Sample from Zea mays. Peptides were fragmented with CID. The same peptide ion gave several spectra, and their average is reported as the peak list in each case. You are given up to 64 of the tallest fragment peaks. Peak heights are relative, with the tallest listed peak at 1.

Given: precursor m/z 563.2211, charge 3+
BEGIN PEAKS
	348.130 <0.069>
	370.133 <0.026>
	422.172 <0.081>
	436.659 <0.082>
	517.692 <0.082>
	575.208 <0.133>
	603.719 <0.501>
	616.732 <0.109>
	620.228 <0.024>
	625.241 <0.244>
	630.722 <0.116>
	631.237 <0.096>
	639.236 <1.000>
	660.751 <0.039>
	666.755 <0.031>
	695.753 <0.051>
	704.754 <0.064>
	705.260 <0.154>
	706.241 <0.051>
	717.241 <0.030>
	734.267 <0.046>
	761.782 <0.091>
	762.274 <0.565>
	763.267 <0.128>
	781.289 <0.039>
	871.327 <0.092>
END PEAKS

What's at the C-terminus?
Phenylalanine, F.

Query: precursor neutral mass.
Taking the proton mass 1.00728 off the m/z and then multiplying by 3 gives 1686.641 Da.

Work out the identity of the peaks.
620.228,b5+
734.267,b6+ +N
871.327,b7+ +H
517.692,b8++ +Y
575.208,b9++ +D
603.719,b10++ +G
639.236,b11++ +A
704.754,b12++ +M
761.782,b13++ +N
717.241,b6-NH3+
630.722,b11-NH3++
695.753,b12-H2O++

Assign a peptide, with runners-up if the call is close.
C(cam)AHHNNHYDGAMNF - very high, 99%

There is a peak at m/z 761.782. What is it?
The annotation at m/z 761.782 is b13++, which stands for the first 13 residues (CAHHNNHYDGAMN), charge 2+.